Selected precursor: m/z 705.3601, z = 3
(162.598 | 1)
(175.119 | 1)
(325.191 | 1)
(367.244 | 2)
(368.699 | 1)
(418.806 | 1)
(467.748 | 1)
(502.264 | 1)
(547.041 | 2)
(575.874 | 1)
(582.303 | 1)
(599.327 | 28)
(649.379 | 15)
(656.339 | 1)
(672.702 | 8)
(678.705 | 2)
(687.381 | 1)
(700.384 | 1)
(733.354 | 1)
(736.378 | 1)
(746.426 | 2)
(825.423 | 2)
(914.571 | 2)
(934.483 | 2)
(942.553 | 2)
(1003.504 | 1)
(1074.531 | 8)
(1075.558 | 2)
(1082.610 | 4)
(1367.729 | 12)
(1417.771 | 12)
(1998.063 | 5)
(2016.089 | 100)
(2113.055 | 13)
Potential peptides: {"PIRPGQPPVAS[+79.9663]PTHPNVNR": "99%"}
Modified residues: phosphorylation on S11
Theoretical neutral mass: 2113.0582 Da
Precursor mass error: +0.1 ppm
Matched intensity: 45%
Bonds covered: 9 of 18
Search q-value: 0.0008
Neutral mass: 2113.058 Da
Stretches of unproven order: P1-R3, P4-Q6, P8-V9, A10-S11, P12-T13, N16-N18
Fragment annotation: y1 (175.119), b6++ (325.191), b3 (367.244), y6++ (368.699), y8++ (467.748), y4 (502.264), y5-NH3 (582.303), y5 (599.327), b6 (649.379), precursor-H3PO4+++ (672.702), y13++ (733.354), y6 (736.378), b7 (746.426), y16-H3PO4++ (825.423), y8 (934.483), b9 (942.553), y9-H3PO4 (1003.504), y10-H3PO4 (1074.531), b11-H3PO4 (1082.610), y13-H3PO4 (1367.729), b14-H3PO4 (1417.771)

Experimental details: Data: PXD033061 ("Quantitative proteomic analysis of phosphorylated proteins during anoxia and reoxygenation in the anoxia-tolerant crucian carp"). Organism of origin: Carassius carassius. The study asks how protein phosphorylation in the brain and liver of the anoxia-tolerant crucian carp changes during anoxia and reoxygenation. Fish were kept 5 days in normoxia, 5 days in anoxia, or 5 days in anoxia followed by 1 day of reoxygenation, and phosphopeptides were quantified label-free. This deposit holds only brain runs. Sample details: material: brain; extract: phosphopeptides (TiO2 enrichment). The enzyme used for digestion was trypsin. The spectra were recorded on Q Exactive.